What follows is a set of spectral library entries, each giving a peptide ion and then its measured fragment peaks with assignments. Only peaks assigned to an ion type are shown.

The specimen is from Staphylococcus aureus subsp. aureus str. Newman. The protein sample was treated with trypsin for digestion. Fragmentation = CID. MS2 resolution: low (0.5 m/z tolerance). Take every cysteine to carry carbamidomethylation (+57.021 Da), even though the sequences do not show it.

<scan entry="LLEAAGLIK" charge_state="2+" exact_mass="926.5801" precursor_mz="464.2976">
<m_z>199.14 227.11 260.22 356.20 373.38 407.78 427.38 430.41 498.38 501.37 572.43 701.52 781.56 814.58</m_z>
<int>19 20 1 4 1 2 2 4 2 5 16 100 3 6</int>
<label>"a2" "b2" "y2" "b3" "y3" "y8^2+" "b4" "y4" "b5" "y5" "y6" "y7" "b8" "y8"</label>
</scan>
Estimated confidence: very strong, 99%

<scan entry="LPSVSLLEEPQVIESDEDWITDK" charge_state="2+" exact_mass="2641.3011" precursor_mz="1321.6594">
<m_z>476.37 645.38 662.58 692.52 777.56 940.77 968.61 1091.55 1108.69 1193.84 1237.72 1274.78 1292.91 1350.78 1405.91 1449.78 1674.90 1675.82 1736.91 1738.03 1785.92 1803.95 1933.00 1981.04</m_z>
<int>5 6 5 8 5 6 18 7 11 6 14 5 9 28 7 10 100 12 5 5 6 25 33 11</int>
<label>"y4" "y5-17" "y5" "b7-18" "y6" "a9" "b9" "y9-17" "y9" "b11" "y10" "b12-18" "b12" "y11" "b13" "y12" "y14" "y14 13C" "b16" "b16 13C" "y15-18" "y15" "y16" "b18"</label>
</scan>
Estimated confidence: very strong, 99%

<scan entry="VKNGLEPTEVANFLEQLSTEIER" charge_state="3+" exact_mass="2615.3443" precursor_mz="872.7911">
<m_z>417.35 546.31 641.40 642.50 647.45 683.14 700.60 716.47 734.43 735.36 757.01 847.58 848.56 942.16 968.60 975.57 985.69 988.66 1036.26 1091.80 1100.96 1104.74 1105.66 1217.76 1218.73 1222.02 1252.71 1399.76</m_z>
<int>14 17 21 6 35 7 15 13 100 27 18 46 12 46 10 41 13 21 10 20 18 41 16 16 9 9 9 7</int>
<label>"y3" "y4" "b6" "b6 13C" "y5" "y11^2+" "b13^2+" "y6-18" "y6" "y6 13C" "b14^2+" "y7" "y7 13C" "b17^2+" "b9" "y8" "b18^2+" "y17^2+" "b19^2+" "b20-18^2+" "b20^2+ or y19-18^2+" "y9" "y9 13C" "y10" "y10 13C" "b22^2+" "b12" "b13"</label>
</scan>
Estimated confidence: very strong, 99%

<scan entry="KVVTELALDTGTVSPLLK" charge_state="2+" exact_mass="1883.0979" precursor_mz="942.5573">
<m_z>470.40 471.41 557.40 642.47 656.40 670.60 723.57 741.55 742.65 757.50 758.64 814.62 815.72 820.29 854.63 855.67 897.74 915.68 916.76 933.81 969.67 970.66 1012.63 1030.69 1031.69 1070.77 1071.70 1125.73 1127.85 1143.79 1144.84 1196.85 1214.84 1215.87 1228.75 1309.91 1327.87 1328.89 1396.83 1414.85 1415.95 1457.06 1558.03 1558.93 1625.00</m_z>
<int>32 6 53 10 11 25 8 43 14 17 8 44 10 6 77 21 7 66 33 10 46 18 9 100 40 25 12 7 11 75 40 7 68 35 8 28 69 44 11 29 27 10 23 14 8</int>
<label>"y4" "y4 13C" "b5 or y5" "a6" "y6" "b6" "b7-18" "b7" "b7 13C" "y7" "y7 13C" "y8" "y8 13C" "y16-18^2+" "b8" "b8 13C" "y9-18" "y9" "y9 13C" "precursor-18^2+" "b9" "b9 13C" "y10-18" "y10" "y10 13C" "b10" "b10 13C" "y11-18" "b11" "y11" "y11 13C" "y12-18" "y12" "y12 13C" "b12" "y13-18 or b13-18" "y13" "y13 13C" "b14-18" "b14" "b14 13C" "y14" "y15" "y15 13C" "b16"</label>
</scan>
Estimated confidence: very strong, 99%

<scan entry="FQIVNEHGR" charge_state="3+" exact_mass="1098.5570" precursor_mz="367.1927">
<m_z>120.03 185.07 259.07 276.11 306.66 355.93 389.14 412.75 468.22 476.81 612.32</m_z>
<int>10 3 7 21 4 43 3 100 35 11 6</int>
<label>"Imm-F" "y3^2+" "b2-17" "b2" "y5^2+" "y6^2+" "b3" "y7^2+" "y8-17^2+ or y8-18^2+" "y8^2+" "y5"</label>
</scan>
Estimated confidence: very strong, 99%

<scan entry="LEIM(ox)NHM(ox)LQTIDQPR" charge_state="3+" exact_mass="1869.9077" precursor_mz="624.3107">
<m_z>243.11 400.29 515.37 516.36 572.00 586.78 611.37 685.04 729.42 730.44 758.40 814.89 879.64</m_z>
<int>11 15 42 10 30 21 23 46 40 10 17 73 100</int>
<label>"b2" "y3" "y4" "y4 13C" "b9^2+" "y14^3+" "y5-17" "y11^2+" "y6" "y6 13C" "y12^2+" "y13^2+" "y14^2+"</label>
</scan>
Estimated confidence: very strong, 98%